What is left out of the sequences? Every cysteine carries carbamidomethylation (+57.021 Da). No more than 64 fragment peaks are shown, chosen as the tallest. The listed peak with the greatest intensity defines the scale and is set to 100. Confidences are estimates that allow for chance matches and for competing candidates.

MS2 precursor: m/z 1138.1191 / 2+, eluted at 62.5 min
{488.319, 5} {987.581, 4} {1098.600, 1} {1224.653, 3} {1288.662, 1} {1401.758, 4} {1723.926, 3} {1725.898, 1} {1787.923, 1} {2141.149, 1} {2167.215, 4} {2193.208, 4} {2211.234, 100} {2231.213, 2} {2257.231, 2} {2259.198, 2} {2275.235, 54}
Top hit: LTGM[Oxidation]SLRVPTTDVSVVDLTVR, probability 0.60
Measured neutral mass: 2274.224 Da
Matched peaks: prec = 2275.235, y4 = 488.319, y13 = 1401.758, y9 = 987.581, b17-CH4SO = 1723.926, b12-CH4SO = 1224.653, b12 = 1288.662, b17 = 1787.923

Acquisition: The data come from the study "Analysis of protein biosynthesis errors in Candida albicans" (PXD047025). Origin (species): Candida albicans. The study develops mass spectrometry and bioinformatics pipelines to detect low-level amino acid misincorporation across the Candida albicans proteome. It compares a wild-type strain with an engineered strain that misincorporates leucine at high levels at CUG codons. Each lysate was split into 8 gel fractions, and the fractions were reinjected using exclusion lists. Sample conditions: strain: T0; genotype: wild type; material: cells; medium: YPD; time: exponential phase (OD 1.0-1.5). Digestion was done with trypsin. The measurements were made on Q Exactive.